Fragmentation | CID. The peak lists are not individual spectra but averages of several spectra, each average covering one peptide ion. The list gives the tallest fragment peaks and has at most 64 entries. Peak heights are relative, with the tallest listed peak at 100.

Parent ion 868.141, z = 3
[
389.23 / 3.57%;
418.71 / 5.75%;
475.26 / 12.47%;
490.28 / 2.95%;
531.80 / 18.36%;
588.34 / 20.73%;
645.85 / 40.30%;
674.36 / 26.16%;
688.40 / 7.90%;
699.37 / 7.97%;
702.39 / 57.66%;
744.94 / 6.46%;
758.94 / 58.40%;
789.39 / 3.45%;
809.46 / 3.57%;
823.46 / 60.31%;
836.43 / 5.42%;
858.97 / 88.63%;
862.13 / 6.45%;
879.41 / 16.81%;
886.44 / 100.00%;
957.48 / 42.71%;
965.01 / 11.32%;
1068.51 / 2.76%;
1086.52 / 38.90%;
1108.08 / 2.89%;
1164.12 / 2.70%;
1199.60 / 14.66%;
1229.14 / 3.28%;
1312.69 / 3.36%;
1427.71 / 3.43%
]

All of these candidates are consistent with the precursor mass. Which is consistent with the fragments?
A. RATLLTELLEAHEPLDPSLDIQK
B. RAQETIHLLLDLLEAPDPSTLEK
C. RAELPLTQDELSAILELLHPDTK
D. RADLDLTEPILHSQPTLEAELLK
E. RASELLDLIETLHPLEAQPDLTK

B; RAQETIHLLLDLLEAPDPSTLEK. Count the b and y ions that match: 1 for A, 23 for B, 1 for C, 1 for D and 0 for E.

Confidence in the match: secure
Ion assignments:
ion	m/z
y3 +LEK	389.23
y4 +T	490.28
y6 +PS	674.36
y7 +D	789.39
y8 +P	886.44
y9 +A	957.48
y10 +E	1086.52
y11 +L	1199.60
y12 +L	1312.69
y13 +D	1427.71
b6	699.37
b7 +H	836.43
b7++	418.71
b8++ +L	475.26
b9++ +L	531.80
b10++ +L	588.34
b11++ +D	645.85
b12++ +L	702.39
b13++ +L	758.94
b14++ +E	823.46
b15++ +A	858.97
b17++ +PD	965.01
b21++	1164.12
y10-H2O	1068.51
p-H2O+++	862.13